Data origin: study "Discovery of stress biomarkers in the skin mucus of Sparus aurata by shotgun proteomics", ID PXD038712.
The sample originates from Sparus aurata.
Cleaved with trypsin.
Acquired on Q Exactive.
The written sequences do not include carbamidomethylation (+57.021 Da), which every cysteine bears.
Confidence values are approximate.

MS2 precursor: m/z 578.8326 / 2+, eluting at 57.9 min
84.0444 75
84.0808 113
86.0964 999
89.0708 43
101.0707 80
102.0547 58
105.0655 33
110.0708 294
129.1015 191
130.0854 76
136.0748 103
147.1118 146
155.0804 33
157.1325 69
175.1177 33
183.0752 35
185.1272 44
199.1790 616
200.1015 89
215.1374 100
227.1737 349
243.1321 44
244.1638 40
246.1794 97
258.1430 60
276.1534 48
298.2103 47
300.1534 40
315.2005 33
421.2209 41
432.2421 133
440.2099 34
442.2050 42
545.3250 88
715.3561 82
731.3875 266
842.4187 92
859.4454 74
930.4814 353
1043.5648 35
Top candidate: LLAQGEIGEVK [99%]
Modifications: none
Monoisotopic mass: 1155.6499 Da
Precursor error: +0.6 ppm
Share of listed intensity explained: 83%
Cleavages seen: 8 of 10
From protein: Trans-1,2-dihydrobenzene-1,2-diol dehydrogenase (LOC115580858, A0A671VNL1)
Location: 176-186
Organism: Sparus aurata
Measured neutral mass: 1155.651 Da
Residues the ladder does not order: G5-E6, G8-E9
Peak assignments:
84.0444	imm(E-H2O)
84.0808	imm(K-NH3)
86.0964	imm(L/I)
101.0707	imm(Q)
102.0547	imm(E)
129.1015	y1-H2O
130.0854	y1-NH3
147.1118	y1
157.1325	internal LA-CO
185.1272	internal LA
199.1790	a2
200.1015	internal AQ
215.1374	internal EI-CO
227.1737	b2
243.1321	internal EI
246.1794	y2
298.2103	b3
300.1534	internal GEI
421.2209	y8-H2O++
432.2421	y4
545.3250	y5
731.3875	y7
842.4187	y8-NH3
859.4454	y8
930.4814	y9
1043.5648	y10